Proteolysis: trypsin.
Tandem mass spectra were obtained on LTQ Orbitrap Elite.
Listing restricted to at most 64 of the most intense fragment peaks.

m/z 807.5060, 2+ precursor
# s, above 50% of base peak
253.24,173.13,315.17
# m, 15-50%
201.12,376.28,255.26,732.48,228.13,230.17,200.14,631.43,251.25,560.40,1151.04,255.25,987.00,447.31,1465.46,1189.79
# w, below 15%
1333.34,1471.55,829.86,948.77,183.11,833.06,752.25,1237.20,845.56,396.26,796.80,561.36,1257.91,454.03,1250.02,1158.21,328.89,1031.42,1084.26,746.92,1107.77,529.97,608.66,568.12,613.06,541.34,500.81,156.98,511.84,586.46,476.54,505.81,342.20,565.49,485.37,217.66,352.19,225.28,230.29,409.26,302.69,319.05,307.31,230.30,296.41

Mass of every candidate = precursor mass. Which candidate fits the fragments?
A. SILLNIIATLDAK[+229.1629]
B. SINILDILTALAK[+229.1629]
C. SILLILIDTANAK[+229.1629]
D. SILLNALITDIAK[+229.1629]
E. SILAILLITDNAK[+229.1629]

Select B (SINILDILTALAK[+229.1629]). Matched ions (b and y): 4 for A, 8 for B, 4 for C, 5 for D and 4 for E.

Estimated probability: 0.90
Matched peaks:
173.13 → a2
183.11 → b2-H2O
201.12 → b2
230.17 → cleaved tag
315.17 → b3
342.20 → int. ILD
376.28 → y1
447.31 → y2
560.40 → y3
631.43 → y4
732.48 → y5
845.56 → y6